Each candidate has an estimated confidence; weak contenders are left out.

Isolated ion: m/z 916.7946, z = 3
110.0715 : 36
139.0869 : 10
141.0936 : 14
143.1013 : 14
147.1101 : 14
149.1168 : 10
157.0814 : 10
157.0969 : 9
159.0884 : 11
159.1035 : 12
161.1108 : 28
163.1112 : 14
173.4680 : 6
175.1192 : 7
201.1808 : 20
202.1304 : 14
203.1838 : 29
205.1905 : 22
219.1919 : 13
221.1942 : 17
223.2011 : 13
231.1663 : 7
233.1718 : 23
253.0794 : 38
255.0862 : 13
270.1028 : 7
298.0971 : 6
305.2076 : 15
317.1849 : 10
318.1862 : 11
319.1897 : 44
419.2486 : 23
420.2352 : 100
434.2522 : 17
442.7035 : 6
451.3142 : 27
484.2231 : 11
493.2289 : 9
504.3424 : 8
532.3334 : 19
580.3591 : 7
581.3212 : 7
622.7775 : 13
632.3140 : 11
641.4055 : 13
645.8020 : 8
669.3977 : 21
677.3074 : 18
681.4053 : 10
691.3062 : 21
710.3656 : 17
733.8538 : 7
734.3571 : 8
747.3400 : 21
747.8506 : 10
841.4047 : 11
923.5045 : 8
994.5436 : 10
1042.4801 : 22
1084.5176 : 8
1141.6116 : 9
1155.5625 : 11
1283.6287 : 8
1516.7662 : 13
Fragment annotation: 420.2352 -> b1, 110.0715 -> imm(H), 451.3142 -> y1, 747.3400 -> b4, 691.3062 -> b9^2, 622.7775 -> b8^2, 484.2231 -> b6-H2O^2, 632.3140 -> b3, 747.8506 -> b10^2, 681.4053 -> y3, 994.5436 -> y6, 1141.6116 -> y7, 493.2289 -> b6^2, 923.5045 -> y5, 1084.5176 -> b7, 580.3591 -> y2, 442.7035 -> b5^2
Best hit: [+304.2054]-DPDDHTVC[+57.0215]HLLFANQTEK[+304.2054] (0.99)
Modified residues: an iTRAQ 8-plex tag on the N-terminus, carbamidomethylation on C8 and an iTRAQ 8-plex tag on K18; Chemical formula: C105[13C]14H186N32[15N]2O38S; Precursor error: -6.5 ppm; Cleavages seen: 15 of 17; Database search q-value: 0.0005; Observed mass: 2747.362 Da; Order not shown by the fragments: P2-D3, N14-Q15

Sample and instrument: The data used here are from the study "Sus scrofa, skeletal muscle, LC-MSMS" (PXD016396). Organism: Sus scrofa domesticus. Experimental condition: run type: fraction series; strain: Duroc x Landrace x Large White crossbred; material: longissimus dorsi skeletal muscle; multiplexed diets: control (1.31% lysine), lysine deficiency (0.83% lysine), lysine rescue, pooled reference; fraction: 10. Proteins were proteolysed with trypsin. Data were collected with HCD fragmentation on Orbitrap Fusion.